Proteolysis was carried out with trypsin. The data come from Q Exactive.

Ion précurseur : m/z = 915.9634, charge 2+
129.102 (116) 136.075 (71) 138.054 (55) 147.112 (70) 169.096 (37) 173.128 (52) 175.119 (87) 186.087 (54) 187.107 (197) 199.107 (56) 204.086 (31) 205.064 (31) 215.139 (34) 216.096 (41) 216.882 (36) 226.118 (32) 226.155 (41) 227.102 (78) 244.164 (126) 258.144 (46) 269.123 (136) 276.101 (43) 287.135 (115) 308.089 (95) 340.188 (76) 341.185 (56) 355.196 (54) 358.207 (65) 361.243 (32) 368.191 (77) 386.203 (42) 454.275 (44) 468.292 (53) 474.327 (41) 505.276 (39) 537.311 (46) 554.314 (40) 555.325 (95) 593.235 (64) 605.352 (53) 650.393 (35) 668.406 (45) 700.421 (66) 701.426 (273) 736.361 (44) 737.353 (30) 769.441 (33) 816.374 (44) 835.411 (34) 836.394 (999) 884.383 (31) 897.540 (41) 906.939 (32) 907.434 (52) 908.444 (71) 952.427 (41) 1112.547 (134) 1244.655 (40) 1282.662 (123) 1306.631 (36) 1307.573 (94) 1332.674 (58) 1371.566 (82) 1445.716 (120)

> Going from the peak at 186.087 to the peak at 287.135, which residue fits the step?
Observed difference: 101.048. Matching residue: threonine (T). Residue mass: 101.048.

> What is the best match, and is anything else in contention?
ANTVYGLGFSSEHHLAK
Probability correct: 99%

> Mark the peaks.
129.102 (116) [y1-H2O] 136.075 (71) [imm Y] 138.054 (55) [none] 147.112 (70) [y1] 169.096 (37) [none] 173.128 (52) [none] 175.119 (87) [none] 186.087 (54) [b2] 187.107 (197) [none] 199.107 (56) [none] 204.086 (31) [none] 205.064 (31) [none] 215.139 (34) [none] 216.096 (41) [none] 216.882 (36) [none] 226.118 (32) [none] 226.155 (41) [none] 227.102 (78) [none] 244.164 (126) [none] 258.144 (46) [none] 269.123 (136) [b3-H2O] 276.101 (43) [none] 287.135 (115) [b3] 308.089 (95) [none] 340.188 (76) [none] 341.185 (56) [none] 355.196 (54) [none] 358.207 (65) [a4] 361.243 (32) [none] 368.191 (77) [b4-H2O] 386.203 (42) [b4] 454.275 (44) [none] 468.292 (53) [y4] 474.327 (41) [none] 505.276 (39) [none] 537.311 (46) [none] 554.314 (40) [none] 555.325 (95) [none] 593.235 (64) [none] 605.352 (53) [y5] 650.393 (35) [none] 668.406 (45) [none] 700.421 (66) [none] 701.426 (273) [none] 736.361 (44) [none] 737.353 (30) [none] 769.441 (33) [none] 816.374 (44) [none] 835.411 (34) [none] 836.394 (999) [none] 884.383 (31) [none] 897.540 (41) [none] 906.939 (32) [none] 907.434 (52) [none] 908.444 (71) [none] 952.427 (41) [none] 1112.547 (134) [y10] 1244.655 (40) [none] 1282.662 (123) [y12] 1306.631 (36) [none] 1307.573 (94) [none] 1332.674 (58) [none] 1371.566 (82) [none] 1445.716 (120) [y13]

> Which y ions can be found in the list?
y1, y4, y5, y10, y12 and y13.